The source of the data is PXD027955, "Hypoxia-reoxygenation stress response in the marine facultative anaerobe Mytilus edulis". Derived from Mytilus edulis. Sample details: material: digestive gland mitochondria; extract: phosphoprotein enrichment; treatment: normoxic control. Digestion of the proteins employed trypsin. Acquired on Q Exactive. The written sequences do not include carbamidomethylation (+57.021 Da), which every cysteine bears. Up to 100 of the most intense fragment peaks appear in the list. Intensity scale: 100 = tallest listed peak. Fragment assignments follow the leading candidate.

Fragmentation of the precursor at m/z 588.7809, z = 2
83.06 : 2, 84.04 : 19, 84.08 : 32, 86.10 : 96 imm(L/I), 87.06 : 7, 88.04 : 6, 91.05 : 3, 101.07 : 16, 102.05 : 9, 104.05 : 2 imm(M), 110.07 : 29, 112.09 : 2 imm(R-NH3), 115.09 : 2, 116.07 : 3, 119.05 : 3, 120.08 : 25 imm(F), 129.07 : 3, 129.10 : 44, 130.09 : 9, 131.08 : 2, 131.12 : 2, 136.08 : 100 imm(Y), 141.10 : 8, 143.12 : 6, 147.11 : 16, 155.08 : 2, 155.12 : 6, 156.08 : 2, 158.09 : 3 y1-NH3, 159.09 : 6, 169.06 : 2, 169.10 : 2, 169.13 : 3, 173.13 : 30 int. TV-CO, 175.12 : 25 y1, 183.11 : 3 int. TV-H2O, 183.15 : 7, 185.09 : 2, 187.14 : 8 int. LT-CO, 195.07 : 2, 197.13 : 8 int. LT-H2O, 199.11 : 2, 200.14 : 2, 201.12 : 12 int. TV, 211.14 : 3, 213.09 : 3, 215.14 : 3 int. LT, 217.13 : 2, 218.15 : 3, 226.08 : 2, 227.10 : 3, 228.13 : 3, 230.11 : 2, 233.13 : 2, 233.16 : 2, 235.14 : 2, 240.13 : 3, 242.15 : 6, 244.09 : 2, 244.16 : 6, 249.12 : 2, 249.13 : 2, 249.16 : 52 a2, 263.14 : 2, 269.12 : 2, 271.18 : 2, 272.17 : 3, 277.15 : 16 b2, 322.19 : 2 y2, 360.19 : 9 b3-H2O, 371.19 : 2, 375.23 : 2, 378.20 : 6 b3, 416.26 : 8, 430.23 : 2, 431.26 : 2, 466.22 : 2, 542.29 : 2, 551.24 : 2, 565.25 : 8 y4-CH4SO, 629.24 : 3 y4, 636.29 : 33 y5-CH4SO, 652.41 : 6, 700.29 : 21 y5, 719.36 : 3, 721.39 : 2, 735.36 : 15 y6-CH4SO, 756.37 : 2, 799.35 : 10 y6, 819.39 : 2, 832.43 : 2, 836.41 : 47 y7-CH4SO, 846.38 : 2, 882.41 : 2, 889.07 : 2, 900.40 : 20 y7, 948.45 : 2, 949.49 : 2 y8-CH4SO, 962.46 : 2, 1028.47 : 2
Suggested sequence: YLTVACM[Oxidation]FR
Match probability: 99%
Modified residues: oxidation on M7; Backbone bonds with an ion: 6 of 8; Neutral mass: 1175.547 Da; Stretches of unproven order: Y1-L2, C6-M7